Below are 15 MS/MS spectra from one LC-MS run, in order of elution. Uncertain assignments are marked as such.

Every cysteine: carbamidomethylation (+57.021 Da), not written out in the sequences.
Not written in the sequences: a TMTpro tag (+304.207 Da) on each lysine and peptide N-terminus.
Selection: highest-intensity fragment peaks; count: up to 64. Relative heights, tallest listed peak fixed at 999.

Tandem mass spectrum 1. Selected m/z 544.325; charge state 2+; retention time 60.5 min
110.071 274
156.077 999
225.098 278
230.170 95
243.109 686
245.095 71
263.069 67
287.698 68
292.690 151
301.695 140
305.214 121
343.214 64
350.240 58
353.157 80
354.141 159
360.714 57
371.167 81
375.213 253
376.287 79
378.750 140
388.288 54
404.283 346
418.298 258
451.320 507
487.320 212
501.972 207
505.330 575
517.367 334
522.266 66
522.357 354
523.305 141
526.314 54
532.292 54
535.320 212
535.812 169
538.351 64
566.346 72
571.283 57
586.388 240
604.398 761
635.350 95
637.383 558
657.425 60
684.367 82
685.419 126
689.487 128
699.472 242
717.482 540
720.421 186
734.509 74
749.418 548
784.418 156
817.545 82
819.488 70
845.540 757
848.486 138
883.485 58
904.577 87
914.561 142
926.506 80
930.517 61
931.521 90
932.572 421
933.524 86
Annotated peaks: 110.071 [imm. H] | 156.077 [y1+] | 225.098 [y2-H2O+] | 243.109 [y2+] | 305.214 [cleaved tag] | 353.157 [y3-H2O+] | 354.141 [y3-NH3+] | 371.167 [y3+] | 376.287 [a1+] | 404.283 [b1+] | 517.367 [b2+] | 535.320 [precursor-H2O++] | 535.812 [precursor-NH3++] | 571.283 [y5+] | 586.388 [b3-H2O+] | 604.398 [b3+] | 684.367 [y6+] | 689.487 [a4+] | 699.472 [b4-H2O+] | 717.482 [b4+] | 817.545 [a5+] | 845.540 [b5+] | 904.577 [a6+] | 914.561 [b6-H2O+] | 932.572 [b6+]
Leading candidate: VLSIQSH
ID confidence: 0.99
Runners-up: none
Calculated monoisotopic mass: 1086.6358 Da
Backbone bonds with an ion: 6 of 6
From protein: Pyridoxal kinase (PDXK, O00764)
Protein's organism: Homo sapiens

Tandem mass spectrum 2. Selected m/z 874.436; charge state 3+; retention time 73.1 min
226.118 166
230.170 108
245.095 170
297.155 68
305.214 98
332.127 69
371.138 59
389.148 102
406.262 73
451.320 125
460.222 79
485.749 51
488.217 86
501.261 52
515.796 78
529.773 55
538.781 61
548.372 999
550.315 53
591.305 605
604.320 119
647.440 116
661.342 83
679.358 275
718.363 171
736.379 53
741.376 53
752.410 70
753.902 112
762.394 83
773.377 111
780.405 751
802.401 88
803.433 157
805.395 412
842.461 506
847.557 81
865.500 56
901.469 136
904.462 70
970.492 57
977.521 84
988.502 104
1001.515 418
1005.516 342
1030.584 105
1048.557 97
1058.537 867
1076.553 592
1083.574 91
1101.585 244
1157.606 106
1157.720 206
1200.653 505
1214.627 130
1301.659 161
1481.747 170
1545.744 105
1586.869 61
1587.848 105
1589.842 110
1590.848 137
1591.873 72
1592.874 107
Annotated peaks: 226.118 [int PQ] | 245.095 [int PM(ox)] | 297.155 [int PQA] | 305.214 [cleaved tag] | 332.127 [int PM(ox)S] | 389.148 [int PM(ox)SG] | 406.262 [b1+] | 488.217 [int PM(ox)SGV] | 501.261 [y11++] | 529.773 [y12++] | 550.315 [b3+] | 604.320 [y6+] | 661.342 [y7+] | 679.358 [b4+] | 718.363 [y8+] | 741.376 [y17-CH4SO++] | 752.410 [a5+] | 762.394 [b5-H2O+] | 773.377 [y17++] | 780.405 [b5+] | 805.395 [y9+] | 904.462 [y10+] | 977.521 [a7+] | 1001.515 [y11+] | 1005.516 [b7+] | 1048.557 [a8+] | 1058.537 [y12+] | 1076.553 [b8+] | 1157.606 [y13+] | 1214.627 [y14+] | 1301.659 [y15+] | 1481.747 [y17-CH4SO+] | 1545.744 [y17+]
Leading candidate: TGSETPQAPM(ox)SGVGPVSGGPGGFGR(me)
ID confidence: 0.80
Runners-up: anything else, 0.20

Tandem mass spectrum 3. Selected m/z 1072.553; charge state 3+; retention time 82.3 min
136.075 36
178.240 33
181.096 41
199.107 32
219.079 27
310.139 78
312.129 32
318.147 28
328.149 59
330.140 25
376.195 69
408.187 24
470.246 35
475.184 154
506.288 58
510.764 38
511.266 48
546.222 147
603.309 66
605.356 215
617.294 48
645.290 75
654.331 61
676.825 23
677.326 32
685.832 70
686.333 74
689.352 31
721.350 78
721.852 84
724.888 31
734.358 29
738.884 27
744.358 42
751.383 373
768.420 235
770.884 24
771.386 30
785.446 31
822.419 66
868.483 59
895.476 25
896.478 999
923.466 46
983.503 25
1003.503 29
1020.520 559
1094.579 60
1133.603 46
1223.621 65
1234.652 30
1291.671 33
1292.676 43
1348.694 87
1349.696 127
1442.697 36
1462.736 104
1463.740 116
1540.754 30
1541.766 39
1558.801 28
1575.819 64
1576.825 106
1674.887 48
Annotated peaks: 136.075 [imm. Y] | 181.096 [int PT-H2O] | 199.107 [int PT] | 219.079 [int M(ox)A] | 310.139 [int PTE-H2O] | 318.147 [int M(ox)AV] | 328.149 [int PTE] | 330.140 [int NGGT] | 376.195 [y7++] | 470.246 [y4+] | 475.184 [int PTEM(ox)] | 506.288 [b2+] | 510.764 [y10++] | 511.266 [y10++ isotope] | 546.222 [int PTEM(ox)A] | 605.356 [b3+] | 645.290 [int PTEM(ox)AV] | 654.331 [y6+] | 734.358 [y7-NH3+] | 751.383 [y7+] | 768.420 [b4+] | 822.419 [y8+] | 868.483 [a5+] | 896.478 [b5+] | 923.466 [y9+] | 1003.503 [y10-NH3+] | 1020.520 [y10+] | 1094.579 [b7+] | 1133.603 [y11+] | 1223.621 [b8+] | 1234.652 [y12+] | 1291.671 [y13+] | 1292.676 [y13+ isotope] | 1348.694 [y14+] | 1349.696 [y14+ isotope] | 1462.736 [y15+] | 1463.740 [y15+ isotope] | 1540.754 [b11+] | 1541.766 [b11+ isotope] | 1558.801 [y16-NH3+] | 1575.819 [y16+] | 1576.825 [y16+ isotope] | 1674.887 [y17+]
Leading candidate: SNVYQPTEM(ox)AVVLNGGTIPTAPPSHTGR picked at isotope +1
ID confidence: 0.99
Runners-up: none
Calculated monoisotopic mass: 3213.6413 Da
Backbone bonds with an ion: 19 of 27
From protein: G-protein coupled receptor family C group 5 member B (GPRC5B, Q9NZH0)
Protein's organism: Homo sapiens

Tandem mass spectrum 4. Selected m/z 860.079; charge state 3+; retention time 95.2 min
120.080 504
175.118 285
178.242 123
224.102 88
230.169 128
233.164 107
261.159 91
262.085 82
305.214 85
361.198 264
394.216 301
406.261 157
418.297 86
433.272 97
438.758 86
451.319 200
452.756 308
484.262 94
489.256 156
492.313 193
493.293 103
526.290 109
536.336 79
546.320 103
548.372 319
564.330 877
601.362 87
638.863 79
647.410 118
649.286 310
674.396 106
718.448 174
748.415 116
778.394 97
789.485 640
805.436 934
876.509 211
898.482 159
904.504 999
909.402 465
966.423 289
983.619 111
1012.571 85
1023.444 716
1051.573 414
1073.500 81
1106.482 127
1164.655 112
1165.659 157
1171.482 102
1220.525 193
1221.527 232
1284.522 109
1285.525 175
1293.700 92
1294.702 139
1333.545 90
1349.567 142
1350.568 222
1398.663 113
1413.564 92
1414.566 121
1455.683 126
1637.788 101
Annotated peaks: 120.080 [imm. F] | 175.118 [y1+] | 233.164 [int FL-CO] | 261.159 [int FL] | 262.085 [int NM(ox)] | 305.214 [cleaved tag] | 361.198 [y2+] | 406.261 [b1+] | 489.256 [y3+] | 493.293 [b2+] | 536.336 [a3+] | 546.320 [b3-H2O+] | 564.330 [b3+] | 649.286 [y4+] | 748.415 [b5+] | 805.436 [b6+] | 876.509 [a7+] | 904.504 [b7+] | 909.402 [y6+] | 966.423 [y7+] | 1023.444 [y8+] | 1051.573 [b8+] | 1106.482 [y9-CH4SO+] | 1164.655 [b9+] | 1165.659 [b9+ isotope] | 1220.525 [y10-CH4SO+] | 1221.527 [y10-CH4SO+ isotope] | 1284.522 [y10+] | 1285.525 [y10+ isotope] | 1293.700 [b10+] | 1294.702 [b10+ isotope] | 1349.567 [y11-CH4SO+] | 1350.568 [y11-CH4SO+ isotope] | 1413.564 [y11+] | 1414.566 [y11+ isotope]
Leading candidate: TSAPSGVFLENM(ox)GGPYCQWR picked at isotope +1
ID confidence: 0.99
Runners-up: none
Calculated monoisotopic mass: 2576.2113 Da
Backbone bonds with an ion: 16 of 19
From protein: Contactin-associated protein 1 (CNTNAP1, P78357)
Protein's organism: Homo sapiens

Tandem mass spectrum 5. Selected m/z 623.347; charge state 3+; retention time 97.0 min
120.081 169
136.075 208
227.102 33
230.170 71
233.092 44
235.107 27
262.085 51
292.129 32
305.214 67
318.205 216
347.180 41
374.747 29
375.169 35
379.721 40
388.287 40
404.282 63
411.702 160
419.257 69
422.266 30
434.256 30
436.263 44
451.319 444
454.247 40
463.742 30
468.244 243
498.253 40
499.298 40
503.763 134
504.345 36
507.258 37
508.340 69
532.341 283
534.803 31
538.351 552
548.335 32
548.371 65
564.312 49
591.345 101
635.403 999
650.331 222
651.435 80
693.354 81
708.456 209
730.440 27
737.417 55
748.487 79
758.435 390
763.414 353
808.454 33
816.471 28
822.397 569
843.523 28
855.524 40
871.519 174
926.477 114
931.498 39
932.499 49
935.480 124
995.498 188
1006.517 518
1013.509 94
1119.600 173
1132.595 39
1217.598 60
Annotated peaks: nothing assigned
Leading candidate: none found

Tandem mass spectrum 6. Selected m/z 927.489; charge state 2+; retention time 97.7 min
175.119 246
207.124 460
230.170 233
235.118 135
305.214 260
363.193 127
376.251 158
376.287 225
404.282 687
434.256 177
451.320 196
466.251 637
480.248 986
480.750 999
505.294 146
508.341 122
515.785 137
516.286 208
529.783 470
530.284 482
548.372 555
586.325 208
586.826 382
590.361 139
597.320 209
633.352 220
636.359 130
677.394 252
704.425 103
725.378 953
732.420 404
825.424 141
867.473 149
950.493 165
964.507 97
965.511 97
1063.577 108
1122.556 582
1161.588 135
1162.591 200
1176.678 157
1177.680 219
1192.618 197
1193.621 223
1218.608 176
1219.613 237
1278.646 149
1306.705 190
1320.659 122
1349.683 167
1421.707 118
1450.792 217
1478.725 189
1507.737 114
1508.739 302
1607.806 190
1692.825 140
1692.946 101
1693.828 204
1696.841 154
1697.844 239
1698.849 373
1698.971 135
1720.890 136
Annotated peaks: 175.119 [y1+] | 305.214 [cleaved tag] | 376.251 [b1+] | 505.294 [b2+] | 633.352 [b4+] | 704.425 [a5+] | 732.420 [b5+] | 825.424 [y6+] | 1122.556 [y9+] | 1278.646 [y11+] | 1349.683 [y12+] | 1478.725 [y13+]
Leading candidate: AEAGVPAEFSIW(ox)TR
ID confidence: 0.30
Runners-up: anything else, 0.70

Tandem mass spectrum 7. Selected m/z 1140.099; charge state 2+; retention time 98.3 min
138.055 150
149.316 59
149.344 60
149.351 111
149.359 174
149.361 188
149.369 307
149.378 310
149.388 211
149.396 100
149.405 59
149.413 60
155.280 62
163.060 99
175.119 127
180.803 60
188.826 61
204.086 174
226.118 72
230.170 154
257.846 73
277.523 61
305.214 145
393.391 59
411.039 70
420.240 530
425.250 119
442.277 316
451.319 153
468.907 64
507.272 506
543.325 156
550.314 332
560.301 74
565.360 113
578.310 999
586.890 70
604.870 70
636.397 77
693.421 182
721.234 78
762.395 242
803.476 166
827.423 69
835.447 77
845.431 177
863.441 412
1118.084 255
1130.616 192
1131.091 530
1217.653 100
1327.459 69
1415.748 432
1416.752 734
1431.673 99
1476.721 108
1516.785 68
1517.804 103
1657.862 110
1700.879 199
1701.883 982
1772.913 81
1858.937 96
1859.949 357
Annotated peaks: 175.119 [y1+] | 305.214 [cleaved tag] | 420.240 [b1+] | 425.250 [y4-NH3+] | 442.277 [y4+] | 507.272 [b2+] | 543.325 [y5+] | 550.314 [a3+] | 560.301 [b3-H2O+] | 578.310 [b3+] | 762.395 [b5+] | 803.476 [y7+] | 835.447 [a6+] | 845.431 [b6-H2O+] | 863.441 [b6+] | 1130.616 [y10+] | 1131.091 [precursor-NH3++] | 1217.653 [y11+] | 1415.748 [y13+] | 1416.752 [y13+ isotope] | 1516.785 [y14+] | 1700.879 [y16+] | 1701.883 [y16+ isotope] | 1858.937 [y18+] | 1859.949 [y18+ isotope]
Leading candidate: DSAPSTPTSPTEFLTPGLR picked at isotope +1
ID confidence: 0.99
Runners-up: none
Calculated monoisotopic mass: 2277.1813 Da
Backbone bonds with an ion: 11 of 18
From protein: Sacsin (SACS, Q9NZJ4)
Protein's organism: Homo sapiens

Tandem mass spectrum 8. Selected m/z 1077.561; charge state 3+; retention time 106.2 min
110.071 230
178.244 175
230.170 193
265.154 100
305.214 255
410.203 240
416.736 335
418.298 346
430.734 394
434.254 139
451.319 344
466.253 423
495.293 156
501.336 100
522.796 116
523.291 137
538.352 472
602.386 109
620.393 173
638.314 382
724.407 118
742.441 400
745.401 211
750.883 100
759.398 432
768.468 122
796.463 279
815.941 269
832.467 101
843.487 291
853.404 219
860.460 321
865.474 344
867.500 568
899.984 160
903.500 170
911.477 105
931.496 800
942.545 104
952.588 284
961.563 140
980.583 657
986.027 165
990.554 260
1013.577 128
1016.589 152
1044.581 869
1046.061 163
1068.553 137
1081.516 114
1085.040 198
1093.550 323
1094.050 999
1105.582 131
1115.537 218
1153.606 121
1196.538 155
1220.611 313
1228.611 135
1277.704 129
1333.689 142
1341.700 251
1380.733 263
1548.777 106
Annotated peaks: 110.071 [imm. H] | 305.214 [cleaved tag] | 410.203 [int PPSQ] | 418.298 [b1+] | 430.734 [b5++] | 451.319 [y1+] | 466.253 [b6++] | 501.336 [b2-CH4SO+] | 522.796 [b7++] | 538.352 [y2+] | 602.386 [b3-CH4SO+] | 638.314 [int PPSQLD] | 742.441 [y4+] | 796.463 [b5-CH4SO+] | 832.467 [a5+] | 843.487 [y5+] | 860.460 [b5+] | 867.500 [b6-CH4SO+] | 903.500 [a6+] | 931.496 [b6+] | 980.583 [b7-CH4SO+] | 990.554 [y6+] | 1016.589 [a7+] | 1044.581 [b7+] | 1085.040 [y17-NH3++] | 1093.550 [y17++] | 1094.050 [y17++ isotope] | 1105.582 [y7+] | 1220.611 [y8+] | 1333.689 [y9+] | 1548.777 [y11+]
Leading candidate: LM(ox)TGHAIPPSQLDSQIDDFTGFSK picked at isotope +1
ID confidence: 0.99
Runners-up: none
Calculated monoisotopic mass: 3228.6622 Da
Backbone bonds with an ion: 13 of 23

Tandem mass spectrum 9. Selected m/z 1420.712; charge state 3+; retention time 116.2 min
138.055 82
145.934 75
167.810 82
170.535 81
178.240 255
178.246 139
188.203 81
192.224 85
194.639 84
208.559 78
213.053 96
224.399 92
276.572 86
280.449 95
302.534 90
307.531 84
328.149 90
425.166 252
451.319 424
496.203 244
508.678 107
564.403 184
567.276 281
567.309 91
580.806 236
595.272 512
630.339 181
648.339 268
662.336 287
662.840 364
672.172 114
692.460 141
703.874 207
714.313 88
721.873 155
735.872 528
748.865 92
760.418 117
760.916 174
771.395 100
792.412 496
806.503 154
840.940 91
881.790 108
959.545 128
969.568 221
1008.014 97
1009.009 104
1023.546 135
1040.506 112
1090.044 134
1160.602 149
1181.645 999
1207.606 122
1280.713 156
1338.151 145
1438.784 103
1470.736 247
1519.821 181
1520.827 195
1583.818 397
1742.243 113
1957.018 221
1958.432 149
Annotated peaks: 425.166 [int PPDD] | 451.319 [y1+] | 496.203 [int PPDDA] | 564.403 [y2+] | 580.806 [b8++] | 595.272 [int PPDDAV] | 662.336 [b9++] | 662.840 [b9++ isotope] | 692.460 [y3+] | 735.872 [b10++] | 792.412 [b11++] | 806.503 [y4+] | 840.940 [b12++] | 959.545 [b7-CH4SO+] | 969.568 [y5+] | 1023.546 [b7+] | 1160.602 [b8+] | 1181.645 [y7+] | 1280.713 [y8+] | 1338.151 [y22++] | 1438.784 [y10+] | 1470.736 [b10+] | 1519.821 [b11-CH4SO+] | 1520.827 [b11-CH4SO+ isotope] | 1583.818 [b11+]
Leading candidate: GTNVM(ox)VTHYFLPPDDAVPSDDDLGTVPDYNQLK picked at isotope +2
ID confidence: 0.90
Runners-up: none
Calculated monoisotopic mass: 4257.1073 Da
Backbone bonds with an ion: 14 of 32
From protein: Host cell factor 1 (HCFC1, P51610)
Protein's organism: Homo sapiens

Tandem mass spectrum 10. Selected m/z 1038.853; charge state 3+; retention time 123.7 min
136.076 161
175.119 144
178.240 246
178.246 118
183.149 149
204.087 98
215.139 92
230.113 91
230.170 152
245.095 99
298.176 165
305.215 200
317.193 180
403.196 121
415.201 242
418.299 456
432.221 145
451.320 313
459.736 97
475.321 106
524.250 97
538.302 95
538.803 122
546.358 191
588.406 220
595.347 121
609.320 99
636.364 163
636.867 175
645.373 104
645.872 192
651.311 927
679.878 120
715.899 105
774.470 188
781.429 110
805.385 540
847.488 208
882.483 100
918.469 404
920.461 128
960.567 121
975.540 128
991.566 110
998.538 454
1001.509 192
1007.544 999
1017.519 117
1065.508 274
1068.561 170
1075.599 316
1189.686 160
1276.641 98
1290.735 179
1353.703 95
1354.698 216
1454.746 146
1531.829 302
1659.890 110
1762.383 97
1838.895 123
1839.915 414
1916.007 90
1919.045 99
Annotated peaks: 175.119 [y1+] | 230.113 [int ATG] | 305.215 [cleaved tag] | 317.193 [y3+] | 415.201 [y4-NH3+] | 432.221 [y4+] | 651.311 [b3+] | 781.429 [y7+] | 805.385 [b5+] | 882.483 [y8+] | 918.469 [b6+] | 1001.509 [b7-CH4SO+] | 1065.508 [b7+] | 1068.561 [y9+] | 1353.703 [y12+] | 1354.698 [b10-H2O+] | 1454.746 [y13+] | 1838.895 [y17+]
Leading candidate: CADPGLM(ox)PLPDTATGLDWTHLVDAAR picked at isotope +1
ID confidence: 0.99
Runners-up: none
Calculated monoisotopic mass: 3112.5282 Da
Backbone bonds with an ion: 13 of 25
From protein: Signal-induced proliferation-associated 1-like protein 2 (SIPA1L2, Q9P2F8)
Protein's organism: Homo sapiens

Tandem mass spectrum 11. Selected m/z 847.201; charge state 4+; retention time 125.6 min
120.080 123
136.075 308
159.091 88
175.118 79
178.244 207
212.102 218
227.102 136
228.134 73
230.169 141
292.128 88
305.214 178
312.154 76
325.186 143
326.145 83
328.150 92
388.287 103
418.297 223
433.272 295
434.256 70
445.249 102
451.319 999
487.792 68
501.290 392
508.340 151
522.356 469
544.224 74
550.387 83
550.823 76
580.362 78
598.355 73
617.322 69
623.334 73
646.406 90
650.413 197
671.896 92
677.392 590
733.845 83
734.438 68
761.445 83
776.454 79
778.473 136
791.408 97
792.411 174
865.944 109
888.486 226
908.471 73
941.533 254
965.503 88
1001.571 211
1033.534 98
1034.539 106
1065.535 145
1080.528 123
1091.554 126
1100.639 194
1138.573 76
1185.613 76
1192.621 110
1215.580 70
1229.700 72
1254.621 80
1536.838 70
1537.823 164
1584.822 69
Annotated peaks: 120.080 [imm. F] | 136.075 [imm. Y] | 212.102 [int PN] | 227.102 [int EP] | 228.134 [int NI] | 292.128 [int YQ] | 305.214 [cleaved tag] | 325.186 [int PNI] | 328.150 [int PET] | 433.272 [b1+] | 451.319 [y1+] | 522.356 [y2+] | 544.224 [int PETSE] | 650.413 [y3+] | 677.392 [b3+] | 761.445 [y4-NH3+] | 778.473 [y4+] | 792.411 [y11++] | 888.486 [b5+] | 941.533 [y5+] | 1001.571 [b6+] | 1100.639 [b7+]
Leading candidate: QPFPNIVQLGLCEPETSEVYQQAK picked at isotope +2
ID confidence: 0.90
Runners-up: none
Calculated monoisotopic mass: 3382.7728 Da
Backbone bonds with an ion: 11 of 23
From protein: Apoptotic protease-activating factor 1 (APAF1, O14727)
Protein's organism: Homo sapiens

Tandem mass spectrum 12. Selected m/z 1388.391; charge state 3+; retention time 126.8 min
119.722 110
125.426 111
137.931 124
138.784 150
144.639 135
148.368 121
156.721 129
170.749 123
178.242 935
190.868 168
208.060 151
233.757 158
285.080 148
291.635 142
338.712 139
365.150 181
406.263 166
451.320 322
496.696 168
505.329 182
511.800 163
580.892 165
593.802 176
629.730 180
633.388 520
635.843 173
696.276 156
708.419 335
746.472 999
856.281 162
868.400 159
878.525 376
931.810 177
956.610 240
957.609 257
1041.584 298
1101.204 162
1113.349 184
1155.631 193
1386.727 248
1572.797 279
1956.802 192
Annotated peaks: 406.263 [b1+] | 451.320 [y1+] | 505.329 [b2+] | 633.388 [b3+] | 708.419 [y3+] | 746.472 [b4+] | 878.525 [y5+] | 956.610 [b6+] | 957.609 [b6+ isotope] | 1041.584 [y6+] | 1155.631 [y7+]
Leading candidate: TVQIPITSENSTVGLSNTDVASAWTENYGLQEK picked at isotope +2
ID confidence: 0.90
Runners-up: none
Calculated monoisotopic mass: 4160.1410 Da
Backbone bonds with an ion: 10 of 32
From protein: Syntaxin-binding protein 4 (STXBP4, Q6ZWJ1)
Protein's organism: Homo sapiens

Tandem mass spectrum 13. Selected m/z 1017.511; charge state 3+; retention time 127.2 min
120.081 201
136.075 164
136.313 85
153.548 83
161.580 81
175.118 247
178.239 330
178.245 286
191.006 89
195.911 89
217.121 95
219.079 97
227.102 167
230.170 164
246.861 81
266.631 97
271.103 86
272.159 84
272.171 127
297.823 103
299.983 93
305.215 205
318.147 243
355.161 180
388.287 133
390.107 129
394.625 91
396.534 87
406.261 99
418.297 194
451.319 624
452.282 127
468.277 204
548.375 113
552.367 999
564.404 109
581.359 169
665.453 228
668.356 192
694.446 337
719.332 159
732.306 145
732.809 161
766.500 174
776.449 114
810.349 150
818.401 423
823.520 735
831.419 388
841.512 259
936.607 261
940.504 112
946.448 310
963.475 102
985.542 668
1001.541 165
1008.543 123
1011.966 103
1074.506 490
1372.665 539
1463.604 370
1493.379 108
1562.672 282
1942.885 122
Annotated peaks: 120.081 [imm. F] | 136.075 [imm. Y] | 219.079 [int M(ox)A] | 272.159 [int LGT] | 305.215 [cleaved tag] | 318.147 [int GLM(ox)] | 390.107 [int CND] | 406.261 [b1+] | 451.319 [y1+] | 552.367 [y2+] | 665.453 [y3+] | 668.356 [b3+] | 766.500 [y4+] | 823.520 [y5+] | 831.419 [b4+] | 936.607 [y6+] | 946.448 [b5+] | 1074.506 [b6+] | 1463.604 [b9+] | 1562.672 [b10+]
Leading candidate: TDFYDQCNDVGLM(ox)AYLGTITK picked at isotope +1
ID confidence: 0.99
Runners-up: none
Calculated monoisotopic mass: 3048.5070 Da
Backbone bonds with an ion: 13 of 20
From protein: COP9 signalosome complex subunit 6 (COPS6, Q7L5N1)
Protein's organism: Homo sapiens

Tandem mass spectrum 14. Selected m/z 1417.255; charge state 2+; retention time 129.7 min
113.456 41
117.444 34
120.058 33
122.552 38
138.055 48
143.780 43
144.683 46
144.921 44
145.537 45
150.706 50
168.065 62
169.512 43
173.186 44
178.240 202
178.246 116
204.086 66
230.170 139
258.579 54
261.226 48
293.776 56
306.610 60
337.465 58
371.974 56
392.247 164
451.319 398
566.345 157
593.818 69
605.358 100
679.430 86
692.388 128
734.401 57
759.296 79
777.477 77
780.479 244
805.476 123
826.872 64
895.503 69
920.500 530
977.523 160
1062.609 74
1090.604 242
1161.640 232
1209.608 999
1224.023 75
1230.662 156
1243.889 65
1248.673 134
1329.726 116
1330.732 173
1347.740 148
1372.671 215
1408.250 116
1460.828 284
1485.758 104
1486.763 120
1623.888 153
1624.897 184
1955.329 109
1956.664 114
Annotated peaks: 392.247 [b1+] | 451.319 [y1+] | 566.345 [y2+] | 605.358 [b3+] | 679.430 [y3+] | 692.388 [b4+] | 777.477 [a5+] | 780.479 [y4+] | 805.476 [b5+] | 895.503 [y5+] | 920.500 [b6+] | 977.523 [b7+] | 1062.609 [a8+] | 1090.604 [b8+] | 1161.640 [b9+] | 1209.608 [y8+] | 1230.662 [b10-H2O+] | 1248.673 [b10+] | 1329.726 [b11-H2O+] | 1330.732 [b11-H2O+ isotope] | 1347.740 [b11+] | 1372.671 [y9+] | 1460.828 [b12+] | 1485.758 [y10+] | 1486.763 [y10+ isotope] | 1623.888 [b13+] | 1624.897 [b13+ isotope]
Leading candidate: SVNSLDGLASVLYPGCDTLDK picked at isotope +1
ID confidence: 0.99
Runners-up: none
Calculated monoisotopic mass: 2831.4872 Da
Backbone bonds with an ion: 17 of 20
From protein: Fatty acid CoA ligase Acsl3 (ACSL3, O95573)
Protein's organism: Homo sapiens

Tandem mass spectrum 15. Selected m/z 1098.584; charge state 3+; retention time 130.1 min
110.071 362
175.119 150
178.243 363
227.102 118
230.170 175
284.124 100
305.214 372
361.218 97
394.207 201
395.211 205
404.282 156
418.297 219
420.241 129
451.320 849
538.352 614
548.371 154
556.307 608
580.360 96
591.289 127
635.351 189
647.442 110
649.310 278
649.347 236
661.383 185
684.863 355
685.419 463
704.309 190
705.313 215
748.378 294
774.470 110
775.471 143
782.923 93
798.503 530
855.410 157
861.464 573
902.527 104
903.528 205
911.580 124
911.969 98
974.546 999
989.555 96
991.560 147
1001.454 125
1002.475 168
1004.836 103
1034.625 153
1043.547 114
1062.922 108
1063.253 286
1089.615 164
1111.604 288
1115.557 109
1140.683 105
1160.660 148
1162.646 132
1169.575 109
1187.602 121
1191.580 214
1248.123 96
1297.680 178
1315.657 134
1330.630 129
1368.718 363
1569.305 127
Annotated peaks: 110.071 [imm. H] | 305.214 [cleaved tag] | 420.241 [b1+] | 451.320 [y1+] | 538.352 [y2+] | 556.307 [b7++] | 649.310 [b3+] | 649.347 [b8++] | 684.863 [b9++] | 685.419 [y3+] | 748.378 [b4+] | 782.923 [b11++] | 798.503 [y4+] | 861.464 [b5+] | 911.580 [y5+] | 911.969 [b13++] | 974.546 [b6+] | 1111.604 [b7+] | 1140.683 [y7+] | 1191.580 [b19++] | 1248.123 [b20++] | 1297.680 [b8+] | 1368.718 [b9+]
Leading candidate: DNDVLLHWAPVEEAGDSTQILFSK picked at isotope +1
ID confidence: 0.99
Runners-up: none
Calculated monoisotopic mass: 3291.7273 Da
Backbone bonds with an ion: 16 of 23
From protein: TBC1 domain family member 17 (TBC1D17, Q9HA65)
Protein's organism: Homo sapiens

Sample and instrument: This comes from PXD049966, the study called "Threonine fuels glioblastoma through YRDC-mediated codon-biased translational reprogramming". The sample analysed here came from Homo sapiens. Sample details: strain: GSC456; material: glioblastoma stem cells; health: glioblastoma; fraction: 04. Enzyme: trypsin. Fragmentation: HCD; instrument: Orbitrap Fusion Lumos.